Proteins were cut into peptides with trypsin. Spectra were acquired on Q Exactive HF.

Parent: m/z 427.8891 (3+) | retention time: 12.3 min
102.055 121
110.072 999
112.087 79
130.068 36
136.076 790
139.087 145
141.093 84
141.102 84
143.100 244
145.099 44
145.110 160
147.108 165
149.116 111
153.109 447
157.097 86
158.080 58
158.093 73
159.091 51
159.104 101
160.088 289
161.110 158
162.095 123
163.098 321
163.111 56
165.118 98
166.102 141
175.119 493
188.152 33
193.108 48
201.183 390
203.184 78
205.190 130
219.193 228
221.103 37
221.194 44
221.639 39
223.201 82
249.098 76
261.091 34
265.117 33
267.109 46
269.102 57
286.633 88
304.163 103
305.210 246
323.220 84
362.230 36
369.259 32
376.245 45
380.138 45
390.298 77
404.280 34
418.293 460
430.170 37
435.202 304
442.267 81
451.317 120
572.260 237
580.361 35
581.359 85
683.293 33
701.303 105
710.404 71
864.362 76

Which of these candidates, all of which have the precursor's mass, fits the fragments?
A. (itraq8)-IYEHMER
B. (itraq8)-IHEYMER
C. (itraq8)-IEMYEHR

(itraq8)-IYEHMER (A). How many b and y ions does each candidate match? 10 for A, 5 for B and 3 for C.

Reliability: confident, 99%
Peak labels: 102.055: imm(E); 110.072: imm(H); 112.087: imm(R-NH3); 136.076: imm(Y); 158.093: y1-NH3; 175.119: y1; 249.098: internal-EH-H2O; 261.091: internal-ME; 267.109: internal-EH; 286.633: y4++; 304.163: y2; 305.210: tag ion; 390.298: a1; 418.293: b1; 430.170: internal-YEH; 435.202: y3; 572.260: y4; 581.359: b2; 683.293: y5-H2O; 701.303: y5; 710.404: b3; 864.362: y6